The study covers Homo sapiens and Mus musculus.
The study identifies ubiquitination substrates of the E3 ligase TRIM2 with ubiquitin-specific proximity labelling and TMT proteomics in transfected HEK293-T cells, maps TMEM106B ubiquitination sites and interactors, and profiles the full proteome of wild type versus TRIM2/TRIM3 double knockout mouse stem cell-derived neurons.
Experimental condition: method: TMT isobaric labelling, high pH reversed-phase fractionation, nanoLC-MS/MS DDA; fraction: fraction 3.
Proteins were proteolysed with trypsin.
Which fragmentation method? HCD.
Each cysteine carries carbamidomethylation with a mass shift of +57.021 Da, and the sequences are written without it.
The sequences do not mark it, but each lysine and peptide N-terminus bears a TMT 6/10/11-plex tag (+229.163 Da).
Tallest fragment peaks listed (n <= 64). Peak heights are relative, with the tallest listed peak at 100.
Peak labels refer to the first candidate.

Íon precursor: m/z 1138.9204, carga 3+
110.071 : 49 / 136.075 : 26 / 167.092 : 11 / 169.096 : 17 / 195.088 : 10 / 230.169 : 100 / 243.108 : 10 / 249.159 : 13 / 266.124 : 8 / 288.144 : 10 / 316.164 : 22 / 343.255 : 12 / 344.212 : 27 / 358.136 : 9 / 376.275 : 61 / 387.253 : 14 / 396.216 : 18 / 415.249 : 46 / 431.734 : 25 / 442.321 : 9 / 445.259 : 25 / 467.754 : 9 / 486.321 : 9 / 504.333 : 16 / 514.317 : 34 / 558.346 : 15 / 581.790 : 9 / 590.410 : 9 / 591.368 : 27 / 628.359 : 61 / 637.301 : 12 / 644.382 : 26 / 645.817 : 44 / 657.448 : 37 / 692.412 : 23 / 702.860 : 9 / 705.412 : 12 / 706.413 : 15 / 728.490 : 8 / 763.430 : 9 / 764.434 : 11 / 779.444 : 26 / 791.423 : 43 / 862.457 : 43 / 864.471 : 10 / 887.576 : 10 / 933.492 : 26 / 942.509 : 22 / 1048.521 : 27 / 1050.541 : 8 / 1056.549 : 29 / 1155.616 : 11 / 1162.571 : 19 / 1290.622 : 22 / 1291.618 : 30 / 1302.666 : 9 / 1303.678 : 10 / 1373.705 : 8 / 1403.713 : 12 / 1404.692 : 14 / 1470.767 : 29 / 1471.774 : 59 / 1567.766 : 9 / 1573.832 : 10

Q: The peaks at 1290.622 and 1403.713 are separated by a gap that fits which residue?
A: For a gap of 113.091, the match is leucine or isoleucine (L/I), with residue mass 113.084.

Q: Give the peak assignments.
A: 110.071 [H immonium] | 136.075 [Y immonium] | 167.092 [internal-GH-CO] | 169.096 [internal-PA] | 195.088 [internal-GH] | 230.169 [tag ion] | 243.108 [internal-NQ] | 266.124 [internal-AGH] | 316.164 [internal-PAF] | 344.212 [b1] | 358.136 [internal-DNQ] | 376.275 [y1] | 387.253 [a2] | 415.249 [b2] | 486.321 [a3] | 504.333 [y2] | 514.317 [b3] | 591.368 [y3] | 628.359 [b4] | 692.412 [y4] | 763.430 [a5] | 779.444 [y5] | 791.423 [b5] | 862.457 [b6] | 933.492 [b7] | 942.509 [y6] | 1048.521 [b8] | 1056.549 [y7] | 1155.616 [y8] | 1162.571 [b9] | 1290.622 [b10] | 1291.618 [b10+i] | 1403.713 [b11] | 1470.767 [y11]

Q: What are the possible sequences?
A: NAVNYAADNQIYIAGHPAFVNYSTSQK
Probability correct: 99%

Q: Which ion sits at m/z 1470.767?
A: The ion observed at m/z 1470.767 is y11. It represents the last 11 residues (PAFVNYSTSQK), charge 1+.